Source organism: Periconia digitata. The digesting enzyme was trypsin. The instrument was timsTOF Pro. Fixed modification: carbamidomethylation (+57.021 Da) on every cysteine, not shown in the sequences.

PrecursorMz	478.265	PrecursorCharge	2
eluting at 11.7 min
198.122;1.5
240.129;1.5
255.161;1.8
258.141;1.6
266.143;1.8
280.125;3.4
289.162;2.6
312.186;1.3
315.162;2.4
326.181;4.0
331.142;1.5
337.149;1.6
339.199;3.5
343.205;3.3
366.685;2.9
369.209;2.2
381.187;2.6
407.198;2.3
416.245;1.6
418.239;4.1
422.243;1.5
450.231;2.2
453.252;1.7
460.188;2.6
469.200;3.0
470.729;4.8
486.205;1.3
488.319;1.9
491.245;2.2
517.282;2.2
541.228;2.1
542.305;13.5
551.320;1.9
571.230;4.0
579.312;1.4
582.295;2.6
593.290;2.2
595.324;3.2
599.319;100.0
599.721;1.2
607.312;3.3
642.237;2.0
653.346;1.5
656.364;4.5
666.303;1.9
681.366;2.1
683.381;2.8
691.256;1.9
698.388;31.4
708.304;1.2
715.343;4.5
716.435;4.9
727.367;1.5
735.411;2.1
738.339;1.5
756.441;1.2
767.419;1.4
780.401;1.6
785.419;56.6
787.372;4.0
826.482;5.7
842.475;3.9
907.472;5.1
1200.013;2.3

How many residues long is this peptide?
Residue count: 10.

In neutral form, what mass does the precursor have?
Subtract 1.00728 from the m/z and multiply the result by 2: 954.515 Da.

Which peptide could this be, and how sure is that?
GLSVGAQPAR
Posterior probability: 0.99

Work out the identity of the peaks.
[(240.129, "b3-H2O"), (258.141, "b3"), (315.162, "internal-SVGA"), (326.181, "y3-NH3"), (339.199, "b4-H2O"), (343.205, "y3"), (453.252, "y4-H2O"), (582.295, "y6-NH3"), (599.319, "y6"), (681.366, "y7-NH3"), (698.388, "y7"), (785.419, "y8")]

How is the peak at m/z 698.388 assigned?
Peak m/z 698.388 -> y7: the last 7 residues (VGAQPAR), charge 1+.

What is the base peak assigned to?
m/z 599.319 is due to y6, that is, the last 6 residues (GAQPAR), charge 1+.

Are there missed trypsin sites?
No site was missed.